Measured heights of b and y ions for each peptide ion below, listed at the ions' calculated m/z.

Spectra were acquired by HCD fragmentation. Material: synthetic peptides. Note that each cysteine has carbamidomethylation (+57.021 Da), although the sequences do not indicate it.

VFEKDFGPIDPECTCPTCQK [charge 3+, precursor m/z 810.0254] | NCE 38
147.113 80 y1
247.144 200 b2
275.171 80 y2
397.170 60 y6++
435.202 290 y3
504.282 20 b4
536.250 110 y4
619.309 170 b5
633.302 999 y5
640.757 80 y10++
766.377 90 b6
793.333 280 y6
823.398 290 b7
894.381 200 y7
1033.535 50 b9
1054.411 230 y8
1148.562 90 b10
1183.454 80 y9
1280.507 160 y10
1395.534 20 y11

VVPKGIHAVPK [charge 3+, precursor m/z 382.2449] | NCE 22
199.144 150 b2
244.166 120 y2
414.271 20 y4
425.269 40 y8++
473.795 999 y9++
523.329 30 y10++
551.330 10 y5
721.436 80 y7
849.531 10 y8

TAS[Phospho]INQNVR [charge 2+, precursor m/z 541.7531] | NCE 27
173.092 320 b2
175.119 150 y1
274.187 80 y2
315.670 60 y5++
340.090 70 b3
388.230 160 y3
516.289 310 y4
630.332 999 y5
743.416 210 y6
910.414 450 y7

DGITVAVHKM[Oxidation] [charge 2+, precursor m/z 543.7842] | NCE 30
166.053 190 y1
173.056 50 b2
286.140 250 b3
294.148 160 y2
301.160 20 y5++
350.694 30 y6++
387.187 260 b4
401.218 320 y7++
431.207 280 y3
457.760 130 y8++
461.261 10 b9++
486.271 140 y9++
530.276 200 y4
557.293 50 b6
601.313 579 y5
656.361 20 b7
700.381 430 y6
793.420 40 b8
801.429 999 y7
914.513 20 y8
921.515 40 b9

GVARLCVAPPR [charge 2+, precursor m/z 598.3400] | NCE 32
157.097 140 b2
175.119 420 y1
228.134 80 b3
272.172 90 y2
329.179 70 b6++
369.224 669 y3
378.713 60 b7++
384.235 170 b4
414.231 70 b8++
440.262 330 y4
462.758 110 b9++
484.777 300 y8++
520.295 40 y9++
539.330 170 y5
657.350 80 b6
699.361 290 y6
756.419 180 b7
812.445 360 y7
827.456 999 b8
924.508 30 b9
1021.561 110 b10
1039.583 150 y9

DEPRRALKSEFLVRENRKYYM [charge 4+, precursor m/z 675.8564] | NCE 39
150.058 562 y1
245.077 312 b2
313.122 375 y2
327.670 312 b5++
363.188 62 b6++
483.778 125 b8++
502.237 62 y7++
566.653 125 b14+++
580.287 62 y8++
591.815 250 b10++
609.667 125 b15+++
659.352 187 y15+++
665.349 312 b11++
686.364 187 y10++
699.715 250 b17+++
721.891 250 b12++
735.065 125 y17+++
759.898 437 y11++
771.425 125 b13++
819.450 187 y19+++
824.419 250 y12++
867.935 999 y13++
874.424 187 y6
931.983 312 y14++
1003.467 125 y7
1024.043 187 y16++